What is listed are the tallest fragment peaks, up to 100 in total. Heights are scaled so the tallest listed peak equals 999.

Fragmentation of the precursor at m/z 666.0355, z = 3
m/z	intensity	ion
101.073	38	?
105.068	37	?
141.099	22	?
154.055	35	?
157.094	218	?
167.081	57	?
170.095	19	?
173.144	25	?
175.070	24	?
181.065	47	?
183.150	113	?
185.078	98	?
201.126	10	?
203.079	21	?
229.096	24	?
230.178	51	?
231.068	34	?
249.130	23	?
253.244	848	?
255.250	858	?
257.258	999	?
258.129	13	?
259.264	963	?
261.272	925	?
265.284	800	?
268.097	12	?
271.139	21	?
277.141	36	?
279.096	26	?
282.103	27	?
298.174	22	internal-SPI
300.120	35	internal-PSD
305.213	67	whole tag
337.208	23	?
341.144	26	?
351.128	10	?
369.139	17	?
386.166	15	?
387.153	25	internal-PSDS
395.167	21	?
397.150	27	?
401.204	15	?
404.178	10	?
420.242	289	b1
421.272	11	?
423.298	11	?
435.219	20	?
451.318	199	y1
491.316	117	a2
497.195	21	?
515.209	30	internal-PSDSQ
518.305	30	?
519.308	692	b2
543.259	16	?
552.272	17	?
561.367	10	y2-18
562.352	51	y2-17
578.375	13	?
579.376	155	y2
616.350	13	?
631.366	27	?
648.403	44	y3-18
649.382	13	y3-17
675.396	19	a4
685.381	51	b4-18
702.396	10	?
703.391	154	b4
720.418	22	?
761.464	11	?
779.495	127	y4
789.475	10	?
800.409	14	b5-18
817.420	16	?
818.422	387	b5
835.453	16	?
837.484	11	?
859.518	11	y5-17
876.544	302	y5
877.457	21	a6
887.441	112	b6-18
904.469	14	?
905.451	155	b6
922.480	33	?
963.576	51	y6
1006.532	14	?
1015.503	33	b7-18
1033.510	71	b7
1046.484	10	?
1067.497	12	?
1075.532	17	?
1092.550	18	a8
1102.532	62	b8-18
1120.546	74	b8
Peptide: [TMTpro]-DVPSDSQSPISQK[TMTpro] (prob. 0.99)
Chemical formula: C73[13C]14H144N18[15N]4O30 | Monoisotopic mass: 1995.0770 Da | Mass error: +3.8 ppm | Matched intensity: 33% | Bonds covered: 10 of 12 | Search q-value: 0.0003 | Observed mass: 1995.085 Da | Order not shown by the fragments: P3-S4, I10-S11

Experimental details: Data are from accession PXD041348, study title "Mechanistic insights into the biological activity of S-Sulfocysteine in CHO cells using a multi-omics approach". The biological source of the sample is Cricetulus griseus. The sample: run type: fraction series; strain: CHO-K1 GS; material: cells; extract: tryptic peptides, high pH reversed-phase fraction; fraction: fraction 2. Cleavage enzyme: trypsin. The experiment used timsTOF Pro as its mass spectrometer.